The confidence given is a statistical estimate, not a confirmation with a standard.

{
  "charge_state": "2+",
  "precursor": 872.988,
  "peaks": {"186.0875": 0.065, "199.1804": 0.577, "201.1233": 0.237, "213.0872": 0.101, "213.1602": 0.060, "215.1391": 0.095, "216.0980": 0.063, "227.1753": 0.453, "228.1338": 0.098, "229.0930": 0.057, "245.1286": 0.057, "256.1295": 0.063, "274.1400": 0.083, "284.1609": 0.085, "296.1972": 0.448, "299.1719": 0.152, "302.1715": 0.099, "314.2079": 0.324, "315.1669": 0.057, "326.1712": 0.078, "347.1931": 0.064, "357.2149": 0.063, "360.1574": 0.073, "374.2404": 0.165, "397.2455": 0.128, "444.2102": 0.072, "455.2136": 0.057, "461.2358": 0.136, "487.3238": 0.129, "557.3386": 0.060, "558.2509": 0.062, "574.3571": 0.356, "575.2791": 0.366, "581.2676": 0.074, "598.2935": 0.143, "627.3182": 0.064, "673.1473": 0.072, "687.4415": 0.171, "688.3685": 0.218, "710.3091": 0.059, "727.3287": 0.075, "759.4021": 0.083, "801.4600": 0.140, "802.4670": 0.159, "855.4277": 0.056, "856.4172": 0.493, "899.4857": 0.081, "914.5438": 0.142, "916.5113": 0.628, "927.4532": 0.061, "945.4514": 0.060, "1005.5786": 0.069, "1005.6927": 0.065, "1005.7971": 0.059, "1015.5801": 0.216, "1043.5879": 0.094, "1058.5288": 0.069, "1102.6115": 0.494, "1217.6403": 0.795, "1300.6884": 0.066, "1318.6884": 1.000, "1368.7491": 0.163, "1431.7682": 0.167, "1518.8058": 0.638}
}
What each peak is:
| m/z | ion |
|---|---|
| 199.18 | a2 |
| 201.12 | int. LS |
| 215.14 | int. LT |
| 227.18 | b2 |
| 228.13 | int. LN |
| 284.16 | int. SLT-H2O |
| 296.20 | b3-H2O |
| 302.17 | int. SLT |
| 314.21 | b3 |
| 315.17 | int. SLN |
| 357.21 | y3-NH3 |
| 374.24 | y3 |
| 487.32 | y4 |
| 574.36 | y5 |
| 687.44 | y6 |
| 802.47 | y7 |
| 899.49 | y8-NH3 |
| 916.51 | y8 |
| 1015.58 | y9 |
| 1058.53 | b10 |
| 1102.61 | y10 |
| 1217.64 | y11 |
| 1318.69 | y12 |
| 1431.77 | y13 |
| 1518.81 | y14 |
Best candidate: ILSLTDSVNDLSLNLK
Probability correct: 99%
Chemical formula: C76H133N19O27; Theoretical neutral mass: 1743.9618 Da; Backbone bonds with an ion: 12 of 15; Source protein: Conserved oligomeric Golgi complex subunit 1 (COG1, P53079); Location: 45-60; Organism: Saccharomyces cerevisiae; Measured neutral mass: 1743.961 Da; Order not fixed by the main ion series: N14-K16

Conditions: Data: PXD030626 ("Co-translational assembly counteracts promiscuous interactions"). Species sampled: Saccharomyces cerevisiae. The sample: material: affinity pull-down eluate. Enzymatic digestion was performed using trypsin. The instrument was Orbitrap Fusion Lumos. Fragments with a clear isotope pattern were recalculated as singly charged ions.